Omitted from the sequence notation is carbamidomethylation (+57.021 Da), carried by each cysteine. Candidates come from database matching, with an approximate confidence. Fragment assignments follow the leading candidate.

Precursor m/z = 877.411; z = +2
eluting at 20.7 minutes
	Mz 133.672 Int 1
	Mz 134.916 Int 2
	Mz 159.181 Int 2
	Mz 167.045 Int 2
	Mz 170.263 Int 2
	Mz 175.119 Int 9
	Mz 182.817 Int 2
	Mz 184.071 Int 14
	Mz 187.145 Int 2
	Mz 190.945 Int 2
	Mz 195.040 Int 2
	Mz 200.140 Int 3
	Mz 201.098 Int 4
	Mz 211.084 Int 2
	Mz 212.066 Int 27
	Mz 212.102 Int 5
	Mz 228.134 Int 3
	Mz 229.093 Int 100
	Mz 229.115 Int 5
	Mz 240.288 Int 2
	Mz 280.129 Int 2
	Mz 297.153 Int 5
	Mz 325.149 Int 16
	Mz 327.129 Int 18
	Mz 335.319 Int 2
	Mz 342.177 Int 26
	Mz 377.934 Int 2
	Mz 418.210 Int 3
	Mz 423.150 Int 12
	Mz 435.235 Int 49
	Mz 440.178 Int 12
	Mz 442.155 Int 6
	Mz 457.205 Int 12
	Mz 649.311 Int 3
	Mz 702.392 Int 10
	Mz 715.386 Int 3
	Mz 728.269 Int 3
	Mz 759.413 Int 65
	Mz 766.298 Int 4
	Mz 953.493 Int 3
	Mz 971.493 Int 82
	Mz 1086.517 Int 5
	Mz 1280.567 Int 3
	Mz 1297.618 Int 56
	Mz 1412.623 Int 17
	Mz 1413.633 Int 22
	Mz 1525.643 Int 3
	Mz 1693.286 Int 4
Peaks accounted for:
* 175.119 = y1
* 435.235 = y3
* 702.392 = y6
* 759.413 = y7
* 971.493 = y9
* 1086.517 = y10
* 1297.618 = y12
* 649.311 = y12 2+
* 229.093 = b2
* 342.177 = b3
* 457.205 = b4
* 418.210 = y3-NH3
* 211.084 = b2-H2O
* 212.066 = b2-NH3
* 325.149 = b3-NH3
* 440.178 = b4-NH3
* 766.298 = b7-NH3
* 201.098 = a2
* 200.140 = int. NI-CO
* 212.102 = int. PN
* 228.134 = int. NI
* 327.129 = int. DPN
* 442.155 = int. DPND
Ranking:
- NNIDPNDPN(deam)GPGLPYR (near certain, 99%)
PTMs: deamidation on N9
Chemical formula: C75H112N22O27
Share of listed intensity explained: 81%
Observed mass: 1752.807 Da
Residues the ladder does not order: P5-N6, P8-N9, P11-L13, P14-Y15

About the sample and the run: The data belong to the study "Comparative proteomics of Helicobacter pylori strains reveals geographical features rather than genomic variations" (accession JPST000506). Conditions of this sample: organism: Helicobacter pylori. The proteins underwent trypsin digestion.